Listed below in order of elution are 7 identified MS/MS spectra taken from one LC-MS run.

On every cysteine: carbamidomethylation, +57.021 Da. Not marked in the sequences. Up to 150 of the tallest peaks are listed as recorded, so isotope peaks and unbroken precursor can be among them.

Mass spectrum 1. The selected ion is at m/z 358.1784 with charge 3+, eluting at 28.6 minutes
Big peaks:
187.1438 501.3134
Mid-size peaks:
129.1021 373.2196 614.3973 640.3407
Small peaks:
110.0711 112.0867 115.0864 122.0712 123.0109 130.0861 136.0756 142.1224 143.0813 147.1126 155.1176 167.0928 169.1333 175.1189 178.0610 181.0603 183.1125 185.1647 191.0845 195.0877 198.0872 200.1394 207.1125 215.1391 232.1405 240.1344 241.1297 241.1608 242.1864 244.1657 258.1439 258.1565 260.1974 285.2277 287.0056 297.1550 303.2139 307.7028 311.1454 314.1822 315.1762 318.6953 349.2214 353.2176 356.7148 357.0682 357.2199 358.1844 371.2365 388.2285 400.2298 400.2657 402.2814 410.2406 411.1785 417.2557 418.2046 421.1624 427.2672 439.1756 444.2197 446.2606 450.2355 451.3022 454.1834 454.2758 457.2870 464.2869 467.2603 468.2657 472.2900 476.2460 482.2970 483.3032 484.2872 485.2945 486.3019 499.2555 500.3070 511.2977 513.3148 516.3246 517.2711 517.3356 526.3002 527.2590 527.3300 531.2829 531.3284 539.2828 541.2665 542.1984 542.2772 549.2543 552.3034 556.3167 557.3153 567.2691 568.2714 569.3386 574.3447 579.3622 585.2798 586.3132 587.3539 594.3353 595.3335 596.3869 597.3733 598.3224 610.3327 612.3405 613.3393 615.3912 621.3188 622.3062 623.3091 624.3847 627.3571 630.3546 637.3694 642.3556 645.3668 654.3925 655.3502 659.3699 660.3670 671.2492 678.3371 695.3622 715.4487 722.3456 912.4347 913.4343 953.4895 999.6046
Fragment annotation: y1 +R at 175.1189, y2 +K at 303.2139, y3 +V at 402.2814, y4 +E at 531.3284, y5 +E at 660.3670, b2 +GH at 195.0877, b5 +SME at 542.1984, b6 +E at 671.2492, y4-H2O at 513.3148, y5-H2O at 642.3556, a2 at 167.0928, H immonium at 110.0711, R-NH3 immonium at 112.0867
Interpretation: GHSMEEVKR, strong, 90%
Share of listed intensity explained: 5%; Bonds covered: 6 of 8

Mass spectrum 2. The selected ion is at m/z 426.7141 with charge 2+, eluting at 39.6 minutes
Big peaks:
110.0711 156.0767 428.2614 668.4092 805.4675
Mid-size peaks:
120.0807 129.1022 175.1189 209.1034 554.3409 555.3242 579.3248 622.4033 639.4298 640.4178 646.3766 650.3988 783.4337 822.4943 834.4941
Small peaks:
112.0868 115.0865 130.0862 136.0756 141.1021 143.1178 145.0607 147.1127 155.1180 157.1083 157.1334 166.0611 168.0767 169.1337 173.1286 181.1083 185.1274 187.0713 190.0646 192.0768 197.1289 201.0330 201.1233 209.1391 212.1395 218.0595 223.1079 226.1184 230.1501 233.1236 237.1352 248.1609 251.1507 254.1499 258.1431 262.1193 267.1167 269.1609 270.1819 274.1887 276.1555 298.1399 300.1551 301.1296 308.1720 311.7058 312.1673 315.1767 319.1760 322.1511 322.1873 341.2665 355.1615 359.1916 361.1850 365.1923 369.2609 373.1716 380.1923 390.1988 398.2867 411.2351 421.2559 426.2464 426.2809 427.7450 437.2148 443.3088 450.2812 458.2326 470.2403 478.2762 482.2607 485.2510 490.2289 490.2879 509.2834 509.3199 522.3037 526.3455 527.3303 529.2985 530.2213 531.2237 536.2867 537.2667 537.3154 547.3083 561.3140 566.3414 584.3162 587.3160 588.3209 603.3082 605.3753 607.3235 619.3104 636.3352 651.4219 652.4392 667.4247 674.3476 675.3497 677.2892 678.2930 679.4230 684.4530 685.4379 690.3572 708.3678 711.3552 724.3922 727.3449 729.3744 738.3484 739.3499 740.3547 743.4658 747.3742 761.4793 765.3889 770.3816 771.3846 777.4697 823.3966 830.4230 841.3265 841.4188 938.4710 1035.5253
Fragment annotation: y1 +R at 175.1189, y2 +V at 274.1887, y3 +F at 421.2559, y4 +T at 522.3037, y5 +G at 579.3248, y6 +E at 708.3678, y7 +G at 765.3889, b2 +SG at 145.0607, y1-H2O at 157.1083, y5-H2O at 561.3140, y6-H2O at 690.3572, y7-H2O at 747.3742, R-NH3 immonium at 112.0868, F immonium at 120.0807
Interpretation: SGEGTFVR, strong, 90%
Share of listed intensity explained: 7%; Bonds covered: 7 of 7

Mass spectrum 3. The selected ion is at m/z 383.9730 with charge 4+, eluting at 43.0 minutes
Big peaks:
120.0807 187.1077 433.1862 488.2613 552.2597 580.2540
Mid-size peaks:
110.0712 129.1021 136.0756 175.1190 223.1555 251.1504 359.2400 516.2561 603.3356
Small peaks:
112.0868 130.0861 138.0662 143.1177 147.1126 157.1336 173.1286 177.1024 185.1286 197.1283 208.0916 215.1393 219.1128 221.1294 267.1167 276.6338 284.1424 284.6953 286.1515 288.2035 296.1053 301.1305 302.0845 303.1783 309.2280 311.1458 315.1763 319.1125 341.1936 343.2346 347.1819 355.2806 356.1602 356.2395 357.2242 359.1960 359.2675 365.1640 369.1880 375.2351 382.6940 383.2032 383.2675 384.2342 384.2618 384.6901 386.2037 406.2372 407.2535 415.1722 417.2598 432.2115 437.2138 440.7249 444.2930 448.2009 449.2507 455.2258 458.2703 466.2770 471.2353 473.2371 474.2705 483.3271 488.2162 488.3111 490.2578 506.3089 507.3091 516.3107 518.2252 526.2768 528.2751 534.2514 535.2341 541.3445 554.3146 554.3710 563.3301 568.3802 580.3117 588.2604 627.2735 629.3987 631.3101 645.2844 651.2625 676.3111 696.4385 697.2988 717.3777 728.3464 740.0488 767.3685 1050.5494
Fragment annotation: y1 +R at 175.1190, y3 +YK at 466.2770, y4 +H at 603.3356, y5 +N at 717.3777, y5²⁺ at 359.1960, y6²⁺ +Y at 440.7249, y7²⁺ +V at 490.2578, y8 +A at 1050.5494, b5 at 483.3271, b6 +A at 554.3710, y3-NH3 at 449.2507, y6-NH3²⁺ at 432.2115, H immonium at 110.0712, R-NH3 immonium at 112.0868, Y immonium at 136.0756
Interpretation: KALAVAVYNHYKR, strong, 90%
Share of listed intensity explained: 12%; Bonds covered: 7 of 12
Likely co-fragmented peptide: KQESDGFAIR [z=3] - y2 at 288.2035, y3 at 359.2400, b3 at 386.2037, b4 at 473.2371, y4 at 506.3089, y5 at 563.3301, b5 at 588.2604, b6 at 645.2844

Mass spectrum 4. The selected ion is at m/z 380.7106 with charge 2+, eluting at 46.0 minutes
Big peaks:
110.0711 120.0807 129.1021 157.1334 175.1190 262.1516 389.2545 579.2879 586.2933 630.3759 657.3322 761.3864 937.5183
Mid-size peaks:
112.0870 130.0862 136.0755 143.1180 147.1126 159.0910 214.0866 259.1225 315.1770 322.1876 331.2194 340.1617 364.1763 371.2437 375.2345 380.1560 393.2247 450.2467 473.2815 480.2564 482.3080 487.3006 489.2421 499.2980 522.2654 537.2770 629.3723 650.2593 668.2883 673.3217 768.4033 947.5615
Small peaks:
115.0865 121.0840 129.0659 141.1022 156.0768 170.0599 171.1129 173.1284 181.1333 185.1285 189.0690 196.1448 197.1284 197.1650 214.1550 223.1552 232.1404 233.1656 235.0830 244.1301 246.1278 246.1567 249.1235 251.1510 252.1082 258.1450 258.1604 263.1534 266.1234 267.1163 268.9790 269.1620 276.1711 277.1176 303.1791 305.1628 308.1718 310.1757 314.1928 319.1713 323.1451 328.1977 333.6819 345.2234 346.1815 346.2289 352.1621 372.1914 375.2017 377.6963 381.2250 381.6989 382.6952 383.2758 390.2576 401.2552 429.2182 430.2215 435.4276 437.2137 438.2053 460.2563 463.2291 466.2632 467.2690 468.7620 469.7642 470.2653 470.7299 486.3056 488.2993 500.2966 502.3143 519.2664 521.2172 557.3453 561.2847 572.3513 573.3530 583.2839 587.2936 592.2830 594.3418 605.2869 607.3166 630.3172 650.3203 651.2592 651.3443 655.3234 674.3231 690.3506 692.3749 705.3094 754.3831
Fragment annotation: y1 +R at 175.1190, y2 +G at 232.1404, y3 +L at 345.2234, y4 +Q at 473.2815, y5 +V at 572.3513, y6 +G at 629.3723, b2 +MG at 189.0690, y3-NH3 at 328.1977, R-NH3 immonium at 112.0870, y3+i at 346.2289, y5+i at 573.3530
Interpretation: MGVQLGR, strong, 90%
Share of listed intensity explained: 9%; Bonds covered: 6 of 6

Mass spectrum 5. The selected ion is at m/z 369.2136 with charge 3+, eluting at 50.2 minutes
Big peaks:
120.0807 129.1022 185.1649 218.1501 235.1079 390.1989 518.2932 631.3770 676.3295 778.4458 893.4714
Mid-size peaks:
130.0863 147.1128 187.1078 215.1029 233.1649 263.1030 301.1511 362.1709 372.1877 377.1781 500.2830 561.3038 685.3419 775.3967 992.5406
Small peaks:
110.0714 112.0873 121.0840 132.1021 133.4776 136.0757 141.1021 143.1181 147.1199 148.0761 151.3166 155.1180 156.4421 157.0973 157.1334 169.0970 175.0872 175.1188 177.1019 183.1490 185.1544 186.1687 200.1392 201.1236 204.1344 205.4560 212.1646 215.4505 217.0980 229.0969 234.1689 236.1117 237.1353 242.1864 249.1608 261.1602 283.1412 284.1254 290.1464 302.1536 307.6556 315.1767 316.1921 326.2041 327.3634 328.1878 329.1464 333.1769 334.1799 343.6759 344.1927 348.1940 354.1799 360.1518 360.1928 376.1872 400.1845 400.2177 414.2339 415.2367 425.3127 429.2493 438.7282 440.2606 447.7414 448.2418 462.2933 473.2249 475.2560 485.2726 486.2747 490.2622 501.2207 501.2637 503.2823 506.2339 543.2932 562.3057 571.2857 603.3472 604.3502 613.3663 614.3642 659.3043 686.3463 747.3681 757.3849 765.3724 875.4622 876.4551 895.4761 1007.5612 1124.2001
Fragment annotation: y1 +K at 147.1128, y2 +A at 218.1501, y3 +D at 333.1769, y4 +G at 390.1989, y5 +K at 518.2932, y6 +I at 631.3770, y6²⁺ at 316.1921, y7 +F at 778.4458, y8 +D at 893.4714, y9 +V at 992.5406, b3 +IVD at 328.1878, b4 +F at 475.2560, y1-H2O at 129.1022, y1-NH3 at 130.0863, y2-H2O at 200.1392, y2-NH3 at 201.1236, y4-H2O at 372.1877, y5-H2O at 500.2830, y5-NH3 at 501.2637, y6-H2O at 613.3663, y8-H2O at 875.4622, y8-NH3²⁺ at 438.7282, a2 at 185.1649, int. VD-CO at 187.1078, int. VD at 215.1029, int. FI-CO at 233.1649, int. DF-CO at 235.1079, int. IK at 242.1864, int. FI at 261.1602, int. DF at 263.1030, int. KGD at 301.1511, int. VDF at 362.1709, int. DFI at 376.1872, int. IKGD at 414.2339, F immonium at 120.0807, F immonium+i at 121.0840, a2+i at 186.1687, int. FI-CO+i at 234.1689, int. DF-CO+i at 236.1117, int. KGD+i at 302.1536, int. IKGD+i at 415.2367, y6-H2O+i at 614.3642
Interpretation: IVDFIKGDAK, very strong, 99%
Share of listed intensity explained: 78%; Bonds covered: 9 of 9

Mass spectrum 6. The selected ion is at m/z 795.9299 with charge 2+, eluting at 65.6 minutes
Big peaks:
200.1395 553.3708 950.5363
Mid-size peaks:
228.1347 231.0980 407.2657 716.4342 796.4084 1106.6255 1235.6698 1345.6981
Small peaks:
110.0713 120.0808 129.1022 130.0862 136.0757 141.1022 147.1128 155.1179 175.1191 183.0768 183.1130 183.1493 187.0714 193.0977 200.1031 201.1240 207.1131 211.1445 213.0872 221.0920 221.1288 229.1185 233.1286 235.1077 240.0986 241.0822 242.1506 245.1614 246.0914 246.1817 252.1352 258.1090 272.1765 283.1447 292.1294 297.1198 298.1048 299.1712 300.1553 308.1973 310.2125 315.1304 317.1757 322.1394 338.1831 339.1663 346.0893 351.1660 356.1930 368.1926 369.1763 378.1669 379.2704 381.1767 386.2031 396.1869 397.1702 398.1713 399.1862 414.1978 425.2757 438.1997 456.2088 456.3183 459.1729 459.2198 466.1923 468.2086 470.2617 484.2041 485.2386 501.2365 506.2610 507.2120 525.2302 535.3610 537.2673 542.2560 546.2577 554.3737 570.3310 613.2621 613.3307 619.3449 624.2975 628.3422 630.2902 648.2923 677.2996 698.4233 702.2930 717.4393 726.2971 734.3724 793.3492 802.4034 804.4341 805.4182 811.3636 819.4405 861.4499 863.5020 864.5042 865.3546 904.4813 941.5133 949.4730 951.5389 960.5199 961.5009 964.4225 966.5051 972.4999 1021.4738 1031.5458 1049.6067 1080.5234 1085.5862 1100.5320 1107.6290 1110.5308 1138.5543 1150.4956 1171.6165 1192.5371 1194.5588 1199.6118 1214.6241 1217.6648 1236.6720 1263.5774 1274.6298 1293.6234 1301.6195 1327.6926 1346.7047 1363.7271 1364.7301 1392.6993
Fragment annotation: y1 +K at 147.1128, y2 +V at 246.1817, y4 +PL at 456.3183, y5 +P at 553.3708, y6 +Y at 716.4342, y7 +F at 863.5020, y8 +S at 950.5363, y9 +V at 1049.6067, y10 +G at 1106.6255, y11 +E at 1235.6698, y12 +Q at 1363.7271, b2 +NI at 228.1347, b3 +Q at 356.1930, b4 +E at 485.2386, b5 +G at 542.2560, y1-H2O at 129.1022, y1-NH3 at 130.0862, y11-H2O at 1217.6648, b3-H2O at 338.1831, b3-NH3 at 339.1663, b4-NH3 at 468.2086, b5-NH3 at 525.2302, b6-NH3 at 624.2975, a2 at 200.1395, int. PL-CO at 183.1493, int. EG at 187.0714, int. SF-CO at 207.1131, int. PL at 211.1445, int. SF at 235.1077, int. QE-H2O at 240.0986, int. IQ at 242.1506, int. QE at 258.1090, int. QEG-H2O at 297.1198, int. PPL at 308.1973, int. PLV at 310.2125, int. QEG at 315.1304, int. SFY at 398.1713, int. PPLV at 407.2657, int. QEGV at 414.1978, F immonium at 120.0808, Y immonium at 136.0757, y5+i at 554.3737, y6+i at 717.4393, y7+i at 864.5042, y8+i at 951.5389, y10+i at 1107.6290, y11+i at 1236.6720, y12+i at 1364.7301
Interpretation: NIQEGVSFYPPLVK, very strong, 99%
Share of listed intensity explained: 60%; Bonds covered: 11 of 13

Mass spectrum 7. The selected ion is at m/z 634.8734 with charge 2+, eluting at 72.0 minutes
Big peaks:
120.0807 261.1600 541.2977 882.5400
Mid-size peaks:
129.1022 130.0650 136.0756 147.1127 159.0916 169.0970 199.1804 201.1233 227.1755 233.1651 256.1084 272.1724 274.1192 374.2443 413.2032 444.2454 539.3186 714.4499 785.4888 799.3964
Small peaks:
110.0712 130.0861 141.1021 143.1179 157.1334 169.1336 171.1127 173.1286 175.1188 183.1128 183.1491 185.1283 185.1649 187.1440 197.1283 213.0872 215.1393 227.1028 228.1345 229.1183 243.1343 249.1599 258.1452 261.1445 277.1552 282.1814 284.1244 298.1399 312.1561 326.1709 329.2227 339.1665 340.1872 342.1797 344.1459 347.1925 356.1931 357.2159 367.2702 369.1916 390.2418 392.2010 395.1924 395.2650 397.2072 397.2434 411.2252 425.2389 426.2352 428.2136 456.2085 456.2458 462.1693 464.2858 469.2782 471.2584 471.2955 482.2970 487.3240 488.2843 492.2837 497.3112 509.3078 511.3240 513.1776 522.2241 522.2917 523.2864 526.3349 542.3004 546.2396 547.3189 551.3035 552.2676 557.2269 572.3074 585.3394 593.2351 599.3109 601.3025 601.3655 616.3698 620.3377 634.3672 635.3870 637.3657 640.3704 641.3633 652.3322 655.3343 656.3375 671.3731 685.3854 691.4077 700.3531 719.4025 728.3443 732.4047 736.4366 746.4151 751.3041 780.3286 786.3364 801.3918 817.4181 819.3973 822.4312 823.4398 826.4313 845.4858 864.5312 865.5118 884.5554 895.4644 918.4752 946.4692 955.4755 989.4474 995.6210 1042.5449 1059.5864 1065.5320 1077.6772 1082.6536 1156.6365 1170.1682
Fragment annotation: y1 +K at 147.1127, y3 +QV at 374.2443, y4 +N at 488.2843, y5 +L at 601.3655, y6 +L at 714.4499, y7 +A at 785.4888, y8 +P at 882.5400, y9 +I at 995.6210, y10 +S at 1082.6536, b2 +WS at 274.1192, y1-H2O at 129.1022, y1-NH3 at 130.0861, y3-NH3 at 357.2159, y4-NH3 at 471.2584, y8-NH3 at 865.5118, b2-H2O at 256.1084, b3-H2O at 369.1916, int. IPA at 282.1814, int. NQV at 342.1797, int. LNQ at 356.1931, int. IPAL at 395.2650, int. LLNQ at 469.2782, int. PALLN at 509.3078, int. PALLNQ at 637.3657, W immonium at 159.0916
Interpretation: WSIPALLNQVK, very strong, 99%
Share of listed intensity explained: 30%; Bonds covered: 9 of 10
Likely co-fragmented peptide: IPDVLFVVDPR [z=2] - y1 at 175.1188, y2 at 272.1724, b3 at 326.1709, b4 at 425.2389, y5 at 585.3394, y6 at 732.4047, y7 at 845.4858, y9 at 1059.5864, y10 at 1156.6365

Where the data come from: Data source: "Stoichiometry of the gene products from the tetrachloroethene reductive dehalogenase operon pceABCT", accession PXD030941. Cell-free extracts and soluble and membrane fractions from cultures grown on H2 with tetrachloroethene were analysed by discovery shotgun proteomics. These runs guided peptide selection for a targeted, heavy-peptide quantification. Peptides were produced with trypsin as the protease. The instrument in this experiment was Orbitrap Exploris 480.